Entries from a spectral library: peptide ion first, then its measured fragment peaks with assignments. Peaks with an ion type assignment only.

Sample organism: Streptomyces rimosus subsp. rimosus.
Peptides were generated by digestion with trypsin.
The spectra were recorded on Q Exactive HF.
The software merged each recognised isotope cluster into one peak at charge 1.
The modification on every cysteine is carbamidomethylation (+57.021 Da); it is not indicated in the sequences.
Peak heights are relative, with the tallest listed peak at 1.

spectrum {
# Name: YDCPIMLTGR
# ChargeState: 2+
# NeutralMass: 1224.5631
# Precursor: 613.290
|| 质荷比 || 相对强度 || 归属 ||
|| 86.097 || 1.00 || imm(L/I) ||
|| 787.451 || 0.80 || y_7 ||
|| 133.044 || 0.46 || imm(C(cam)) ||
|| 136.076 || 0.46 || imm(Y) ||
|| 175.120 || 0.37 || y_1 ||
|| 577.314 || 0.32 || y_5 ||
|| 947.481 || 0.21 || y_8 ||
|| 279.098 || 0.13 || b_2 ||
|| 183.150 || 0.13 || internal-PI-CO ||
|| 690.400 || 0.12 || y_6 ||
|| 215.140 || 0.12 || internal-LT ||
|| 446.273 || 0.12 || y_4 ||
|| 1062.503 || 0.11 || y_9 ||
|| 211.145 || 0.09 || internal-PI ||
|| 251.103 || 0.09 || a_2 ||
|| 439.130 || 0.09 || b_3 ||
|| 333.189 || 0.08 || y_3 ||
|| 197.129 || 0.07 || internal-LT-H2O ||
|| 232.141 || 0.06 || y_2 ||
}
Probability: 0.99

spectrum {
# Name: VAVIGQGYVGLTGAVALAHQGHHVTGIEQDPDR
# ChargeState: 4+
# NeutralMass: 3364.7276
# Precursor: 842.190
|| 质荷比 || 相对强度 || 归属 ||
|| 2479.251 || 1.00 || y_24 ||
|| 2309.146 || 0.70 || y_22 ||
|| 2208.092 || 0.49 || y_21 ||
|| 2578.317 || 0.46 || y_25 ||
|| 387.200 || 0.41 || y_3 ||
|| 270.182 || 0.39 || b_3 ||
|| 1980.970 || 0.35 || y_18 ||
|| 2080.036 || 0.22 || y_19 ||
|| 1030.482 || 0.19 || y_9 ||
|| 1796.844 || 0.14 || y_16 ||
|| 2422.229 || 0.12 || y_23 ||
|| 1129.553 || 0.11 || y_10 ||
|| 955.471 || 0.09 || y_17^2 ||
|| 2983.494 || 0.08 || y_29 ||
|| 2461.237 || 0.08 || y_24-H2O ||
|| 2798.390 || 0.07 || y_27 ||
|| 863.408 || 0.07 || y_15^2 ||
|| 1076.037 || 0.07 || y_20^2 ||
|| 243.110 || 0.07 || internal-GQG ||
}
Probability: 0.99

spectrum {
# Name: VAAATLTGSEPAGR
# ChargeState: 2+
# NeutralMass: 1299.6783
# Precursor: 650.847
|| 质荷比 || 相对强度 || 归属 ||
|| 774.375 || 1.00 || y_8 ||
|| 673.328 || 0.60 || y_7 ||
|| 887.460 || 0.45 || y_9 ||
|| 988.507 || 0.44 || y_10 ||
|| 242.150 || 0.38 || b_3 ||
|| 171.113 || 0.37 || b_2 ||
|| 400.230 || 0.32 || y_4 ||
|| 1059.543 || 0.19 || y_11 ||
|| 143.118 || 0.14 || a_2 ||
|| 1130.584 || 0.14 || y_12 ||
|| 396.226 || 0.13 || b_5-H2O ||
|| 175.119 || 0.12 || y_1 ||
|| 616.306 || 0.11 || y_6 ||
|| 970.497 || 0.09 || y_10-H2O ||
|| 313.187 || 0.08 || b_4 ||
|| 226.119 || 0.08 || internal-PAG ||
|| 244.130 || 0.07 || internal-AAT ||
|| 197.129 || 0.07 || internal-TL-H2O ||
|| 529.274 || 0.07 || y_5 ||
|| 285.193 || 0.06 || a_4 ||
|| 383.203 || 0.06 || y_4-NH3 ||
|| 509.311 || 0.06 || b_6-H2O ||
|| 143.082 || 0.05 || internal-AA ||
|| 187.145 || 0.04 || internal-TL-CO ||
|| 315.168 || 0.04 || internal-AAAT ||
|| 214.119 || 0.04 || internal-AAA ||
|| 641.837 || 0.04 || precursor-H2O^2 ||
|| 215.140 || 0.04 || internal-TL ||
}
Probability: 0.99